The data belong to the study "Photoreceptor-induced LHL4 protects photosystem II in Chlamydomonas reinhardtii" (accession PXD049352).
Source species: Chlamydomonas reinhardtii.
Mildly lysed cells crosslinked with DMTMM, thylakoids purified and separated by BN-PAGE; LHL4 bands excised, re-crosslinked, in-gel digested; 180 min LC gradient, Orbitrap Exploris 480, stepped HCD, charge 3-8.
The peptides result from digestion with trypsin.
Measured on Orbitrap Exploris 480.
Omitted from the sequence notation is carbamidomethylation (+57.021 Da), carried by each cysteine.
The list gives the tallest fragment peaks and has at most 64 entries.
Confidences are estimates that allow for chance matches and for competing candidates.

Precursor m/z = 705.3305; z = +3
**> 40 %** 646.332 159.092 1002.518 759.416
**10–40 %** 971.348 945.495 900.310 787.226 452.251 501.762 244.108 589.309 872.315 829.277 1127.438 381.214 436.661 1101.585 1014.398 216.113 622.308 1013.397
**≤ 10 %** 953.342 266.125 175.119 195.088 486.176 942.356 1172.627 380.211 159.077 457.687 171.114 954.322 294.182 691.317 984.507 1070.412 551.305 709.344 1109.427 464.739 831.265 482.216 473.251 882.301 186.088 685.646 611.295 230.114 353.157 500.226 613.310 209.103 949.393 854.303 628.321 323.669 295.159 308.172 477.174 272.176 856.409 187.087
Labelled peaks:
y2 +FK: 294.182
y3 +S: 381.214
y4 +A: 452.251
y5 +H: 589.309
y5^2: 295.159
y6 +G: 646.332
y6^2: 323.669
y7 +L: 759.416
y7^2: 380.211
y8 +W: 945.495
y8^2: 473.251
y9 +G: 1002.518
y9^2: 501.762
y10 +V: 1101.585
y11 +A: 1172.627
b2 +TG: 159.077
b3 +A: 230.114
b9: 829.277
b10 +I: 942.356
b11 +A: 1013.397
y6-H2O: 628.321
y8-NH3^2: 464.739
y9-H2O: 984.507
internal-GI: 171.114
internal-GH: 195.088
internal-HA: 209.103
internal-GW-CO: 216.113
internal-GW: 244.108
internal-GHA: 266.125
internal-LGH: 308.172
internal-GHAS: 353.157
imm. W: 159.092
b11 M+1: 1014.398
Sequence: TGAM[Oxidation]NSGDGIAVGWLGHASFK with a sodium ion in place of a proton (+21.982 Da); the site is not settled (fairly confident, 90%)
Source protein: Photosystem II CP47 reaction center protein (psbB, P37255); Protein positions: 327-347